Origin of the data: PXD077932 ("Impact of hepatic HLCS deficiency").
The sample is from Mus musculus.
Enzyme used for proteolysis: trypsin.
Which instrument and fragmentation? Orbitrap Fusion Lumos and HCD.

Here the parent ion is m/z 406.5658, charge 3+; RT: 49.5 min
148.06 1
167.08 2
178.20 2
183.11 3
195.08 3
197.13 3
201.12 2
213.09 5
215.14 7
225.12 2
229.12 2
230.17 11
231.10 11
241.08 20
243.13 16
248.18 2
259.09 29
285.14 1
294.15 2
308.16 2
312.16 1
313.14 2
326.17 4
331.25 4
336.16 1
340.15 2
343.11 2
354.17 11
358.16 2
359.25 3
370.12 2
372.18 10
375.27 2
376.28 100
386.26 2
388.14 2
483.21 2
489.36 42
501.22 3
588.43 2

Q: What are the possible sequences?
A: EELEEVIK(tmt) - near certain

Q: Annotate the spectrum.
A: 376.28 (y1); 489.36 (y2); 259.09 (b2); 241.08 (b2-H2O); 243.13 (internal-EL); 354.17 (b3-H2O); 231.10 (a2); 230.17 (tag ion); 372.18 (b3); 215.14 (internal-EL-CO); 359.25 (y1-NH3); 501.22 (b4); 225.12 (internal-EL-H2O); 229.12 (internal-EV); 483.21 (b4-H2O); 340.15 (internal-EEV-H2O); 201.12 (internal-EV-CO); 588.43 (y3); 358.16 (internal-EEV)